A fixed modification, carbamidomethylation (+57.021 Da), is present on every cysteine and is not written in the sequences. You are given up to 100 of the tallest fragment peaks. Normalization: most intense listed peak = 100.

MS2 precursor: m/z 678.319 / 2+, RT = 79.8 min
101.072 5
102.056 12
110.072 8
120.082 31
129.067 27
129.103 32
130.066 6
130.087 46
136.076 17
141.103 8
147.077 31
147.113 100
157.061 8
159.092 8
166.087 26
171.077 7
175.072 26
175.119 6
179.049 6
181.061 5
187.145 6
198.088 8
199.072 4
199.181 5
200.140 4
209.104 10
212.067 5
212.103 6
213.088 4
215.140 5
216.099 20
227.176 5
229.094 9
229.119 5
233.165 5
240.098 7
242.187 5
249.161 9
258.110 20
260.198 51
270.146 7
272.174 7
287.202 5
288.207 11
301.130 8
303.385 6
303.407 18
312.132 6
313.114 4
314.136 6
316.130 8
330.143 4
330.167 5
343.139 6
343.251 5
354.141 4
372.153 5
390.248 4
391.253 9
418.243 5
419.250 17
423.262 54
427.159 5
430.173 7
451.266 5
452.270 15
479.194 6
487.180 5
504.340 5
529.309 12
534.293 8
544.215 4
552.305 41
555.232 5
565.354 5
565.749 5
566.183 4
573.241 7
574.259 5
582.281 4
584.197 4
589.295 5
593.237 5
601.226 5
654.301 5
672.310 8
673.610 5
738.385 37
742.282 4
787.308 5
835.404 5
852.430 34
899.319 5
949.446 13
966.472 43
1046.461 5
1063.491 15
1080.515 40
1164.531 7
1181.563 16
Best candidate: SSTNNNWEYIK [confident]
Theoretical neutral mass: 1354.6153 Da; Protein match: Probable enoyl-CoA hydratase, mitochondrial (Echs1, Q7JR58); Location: 32-42; Precursor neutral mass: 1354.623 Da; Specificity: one end was not made by the enzyme
Labelled peaks:
| m/z | ion |
|---|---|
| 102.056 | immonium E |
| 129.103 | y(1)-H2O |
| 130.087 | y(1)-NH3 |
| 136.076 | immonium Y |
| 147.077 | a(2) |
| 147.113 | y(1) |
| 157.061 | b(2)-H2O |
| 159.092 | immonium W |
| 175.072 | b(2) |
| 198.088 | TN-H2O internal |
| 216.099 | TN internal |
| 229.094 | NN internal |
| 242.187 | y(2)-H2O |
| 258.110 | b(3)-H2O |
| 260.198 | y(2) |
| 301.130 | NW internal |
| 312.132 | TNN-H2O internal |
| 316.130 | WE internal |
| 330.143 | TNN internal |
| 343.139 | NNN internal |
| 372.153 | b(4)-H2O |
| 423.262 | y(3) |
| 430.173 | NWE internal |
| 479.194 | WEY internal |
| 487.180 | b(5)-NH3 |
| 534.293 | y(4)-H2O |
| 544.215 | NNWE internal |
| 552.305 | y(4) |
| 582.281 | y(9)-H2O(2+) |
| 593.237 | NWEY internal |
| 601.226 | b(6)-NH3 |
| 738.385 | y(5) |
| 787.308 | b(7)-NH3 |
| 835.404 | y(6)-NH3 |
| 852.430 | y(6) |
| 949.446 | y(7)-NH3 |
| 966.472 | y(7) |
| 1063.491 | y(8)-NH3 |
| 1080.515 | y(8) |
| 1164.531 | y(9)-NH3 |
| 1181.563 | y(9) |

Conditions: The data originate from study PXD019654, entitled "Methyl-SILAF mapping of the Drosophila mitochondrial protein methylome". The biological source of the sample is Drosophila melanogaster. Peptides were produced with trypsin as the protease. Acquired with HCD fragmentation.